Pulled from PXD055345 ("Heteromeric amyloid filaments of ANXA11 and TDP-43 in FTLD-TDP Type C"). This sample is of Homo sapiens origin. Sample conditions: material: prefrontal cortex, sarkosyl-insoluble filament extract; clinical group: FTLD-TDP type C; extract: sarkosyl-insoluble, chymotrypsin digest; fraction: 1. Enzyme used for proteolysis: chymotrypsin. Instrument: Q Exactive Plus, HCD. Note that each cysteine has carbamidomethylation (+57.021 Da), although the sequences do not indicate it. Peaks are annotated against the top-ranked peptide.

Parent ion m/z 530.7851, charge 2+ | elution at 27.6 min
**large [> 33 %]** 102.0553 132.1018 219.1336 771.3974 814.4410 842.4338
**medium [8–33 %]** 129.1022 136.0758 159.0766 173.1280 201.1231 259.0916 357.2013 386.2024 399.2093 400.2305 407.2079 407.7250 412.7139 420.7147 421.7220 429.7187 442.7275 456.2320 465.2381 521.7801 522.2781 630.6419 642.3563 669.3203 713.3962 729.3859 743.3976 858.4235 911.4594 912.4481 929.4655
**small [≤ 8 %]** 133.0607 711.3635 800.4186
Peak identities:
ion	m/z
y1 +L	132.10
y2 +S	219.13
b3 +RKD	400.23
b5 +IE	642.36
b6 +E	771.40
b6²⁺	386.20
b7 +A	842.43
b7²⁺	421.72
b8 +S	929.47
b8²⁺	465.24
y2-H2O	201.12
b7-H2O²⁺	412.71
b8-H2O	911.46
b8-NH3	912.45
b8-H2O²⁺	456.23
a7	814.44
p-H2O²⁺	521.78
internal AS	159.08
internal EE	259.09
E immonium	102.06
p-H2O²⁺ isotope	522.28
Peptide matches:
- RKDIEEASL | very strong, 98%
Molecular formula: C44H77N13O17
Calculated monoisotopic mass: 1059.5560 Da
Intensity explained: 75%
Backbone bonds with an ion: 5 of 8
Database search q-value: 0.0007
Protein match: Neurofilament medium polypeptide (NEFM, P07197)
Protein positions: 207-215
Protein's organism: Homo sapiens
Precursor neutral mass: 1059.556 Da
Order not shown by the fragments: R1-D3, I4-E5